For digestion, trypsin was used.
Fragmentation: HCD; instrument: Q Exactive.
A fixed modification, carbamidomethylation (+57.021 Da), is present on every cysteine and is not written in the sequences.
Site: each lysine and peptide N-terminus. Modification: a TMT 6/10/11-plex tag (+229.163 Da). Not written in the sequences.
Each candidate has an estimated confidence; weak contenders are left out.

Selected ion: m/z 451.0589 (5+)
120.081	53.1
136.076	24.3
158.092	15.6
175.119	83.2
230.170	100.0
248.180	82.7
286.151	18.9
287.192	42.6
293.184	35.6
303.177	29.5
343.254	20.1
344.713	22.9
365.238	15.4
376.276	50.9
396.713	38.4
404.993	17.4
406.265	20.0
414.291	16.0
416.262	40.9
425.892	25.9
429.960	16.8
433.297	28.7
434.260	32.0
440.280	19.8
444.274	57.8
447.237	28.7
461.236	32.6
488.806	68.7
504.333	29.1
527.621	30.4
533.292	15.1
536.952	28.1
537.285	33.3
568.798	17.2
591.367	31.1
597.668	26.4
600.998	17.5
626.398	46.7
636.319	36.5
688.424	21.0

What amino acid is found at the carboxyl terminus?
Arginine, i.e. R.

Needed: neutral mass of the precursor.
Multiplying (m/z − 1.00728) by 5 gives a neutral mass of 2250.258 Da.

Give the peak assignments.
| m/z | ion |
|---|---|
| 175.119 | y1+ +R |
| 303.177 | y2+ +Q |
| 416.262 | y3+ +L |
| 626.398 | y5+ +PI |
| 440.280 | y7++ +PR |
| 488.806 | y8++ +P |
| 444.274 | y11+++ +PTR |
| 287.192 | b1+ +G |
| 434.260 | b2+ +F |
| 636.319 | b4+ +SD |
| 396.713 | b5++ +R |
| 461.236 | b6++ +E |
| 425.892 | b9+++ +PTR |
| 158.092 | y1-NH3+ |
| 286.151 | y2-NH3+ |
| 406.265 | a2+ |
| 120.081 | Imm-F |
| 230.170 | tag ion |

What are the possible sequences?
  GFSDREPTRPPRPILQR: near certain, 99%

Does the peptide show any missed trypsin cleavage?
Yes: after R5 (1 in all).

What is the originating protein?
OTU domain-containing protein 7B (OTUD7B, Q6GQQ9), residues 69 to 85.

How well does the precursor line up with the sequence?
The m/z should be 451.0582 in theory, so the error is +1.5 ppm.